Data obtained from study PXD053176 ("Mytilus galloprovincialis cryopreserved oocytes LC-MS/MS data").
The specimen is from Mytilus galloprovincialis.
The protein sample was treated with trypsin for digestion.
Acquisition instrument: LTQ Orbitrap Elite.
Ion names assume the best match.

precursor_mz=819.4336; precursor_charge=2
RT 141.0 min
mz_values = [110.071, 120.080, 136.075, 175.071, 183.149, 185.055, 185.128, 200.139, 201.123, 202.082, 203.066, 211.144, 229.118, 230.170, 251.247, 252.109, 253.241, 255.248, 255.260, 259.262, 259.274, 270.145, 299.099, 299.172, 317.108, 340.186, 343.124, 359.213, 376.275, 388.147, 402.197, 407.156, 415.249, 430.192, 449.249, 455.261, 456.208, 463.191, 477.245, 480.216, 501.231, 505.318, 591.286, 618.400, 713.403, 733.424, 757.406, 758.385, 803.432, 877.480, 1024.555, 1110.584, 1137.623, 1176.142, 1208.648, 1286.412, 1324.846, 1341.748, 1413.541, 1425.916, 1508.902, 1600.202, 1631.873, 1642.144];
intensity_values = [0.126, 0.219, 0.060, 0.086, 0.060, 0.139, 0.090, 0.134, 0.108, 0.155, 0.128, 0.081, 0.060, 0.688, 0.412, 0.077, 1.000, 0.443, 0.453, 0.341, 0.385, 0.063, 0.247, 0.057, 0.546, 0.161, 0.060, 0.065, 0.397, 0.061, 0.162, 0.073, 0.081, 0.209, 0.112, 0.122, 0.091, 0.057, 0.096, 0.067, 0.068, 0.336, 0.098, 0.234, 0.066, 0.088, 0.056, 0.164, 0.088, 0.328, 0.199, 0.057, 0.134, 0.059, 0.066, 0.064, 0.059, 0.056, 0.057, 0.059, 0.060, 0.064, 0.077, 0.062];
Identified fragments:
ion	m/z
immonium F	120.080
a2	175.071
b2-H2O	185.055
b2	203.066
cleaved tag	230.170
b3-H2O	299.099
int. NLA	299.172
b3	317.108
y1	376.275
a4	402.197
int. FGSD	407.156
b4	430.192
b5	501.231
y2	505.318
y3	618.400
y4	733.424
y5-NH3	803.432
y6	877.480
y7	1024.555
y8	1137.623
Top hit: DSNLALFGSDIEK[TMT6plex]
Probability: 99%
Calculated monoisotopic mass: 1636.8511 Da; Precursor error: +0.9 ppm; Intensity explained: 42%; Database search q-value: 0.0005; Protein match: Actin-modulator (MGAL_10B002664, A0A8B6D0L8); Residues: 14-26; Measured neutral mass: 1636.853 Da; Order taken from the database: D1-S2, G8-S9